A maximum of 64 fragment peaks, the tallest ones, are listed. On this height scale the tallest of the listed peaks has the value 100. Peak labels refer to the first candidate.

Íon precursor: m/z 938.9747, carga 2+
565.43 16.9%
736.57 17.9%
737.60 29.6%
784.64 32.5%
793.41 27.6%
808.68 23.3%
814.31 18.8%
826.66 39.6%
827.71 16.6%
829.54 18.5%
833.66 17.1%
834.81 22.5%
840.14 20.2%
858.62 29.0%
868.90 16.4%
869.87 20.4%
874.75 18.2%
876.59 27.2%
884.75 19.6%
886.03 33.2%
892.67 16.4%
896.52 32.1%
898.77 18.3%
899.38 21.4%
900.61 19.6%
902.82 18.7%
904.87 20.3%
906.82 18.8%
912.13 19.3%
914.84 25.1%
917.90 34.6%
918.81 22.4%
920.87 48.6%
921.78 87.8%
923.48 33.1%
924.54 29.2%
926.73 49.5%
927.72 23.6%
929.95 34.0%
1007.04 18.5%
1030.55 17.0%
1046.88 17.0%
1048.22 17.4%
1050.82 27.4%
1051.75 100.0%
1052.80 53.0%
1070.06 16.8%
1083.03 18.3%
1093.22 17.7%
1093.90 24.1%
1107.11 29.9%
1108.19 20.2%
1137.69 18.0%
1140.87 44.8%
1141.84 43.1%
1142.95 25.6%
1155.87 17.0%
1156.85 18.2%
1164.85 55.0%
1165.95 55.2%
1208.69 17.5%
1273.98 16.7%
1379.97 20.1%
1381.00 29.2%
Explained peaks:
565.43,y5
1051.75,y11
1164.85,y12
1379.97,y15
840.14,y18++
826.66,b9
808.68,b9-H2O
929.95,prec-H2O++
827.71,b9 isotope
1052.80,y11 isotope
First choice: VVDALGSAIDGGGSLGFGER, probability 0.90
Modifications: none
Explained intensity: 21%
Bonds covered: 5 of 19
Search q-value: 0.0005
Measured neutral mass: 1875.935 Da

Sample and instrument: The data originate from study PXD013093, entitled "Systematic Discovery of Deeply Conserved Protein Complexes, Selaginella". The specimen is from Selaginella moellendorffii. The sample: run type: fraction series; material: green tissue; extract: native protein extract, size exclusion chromatography; fraction: SEC fraction 06. The digest was prepared with trypsin. Data were collected on Orbitrap Fusion Lumos. MS2 resolution: low (0.5 m/z tolerance).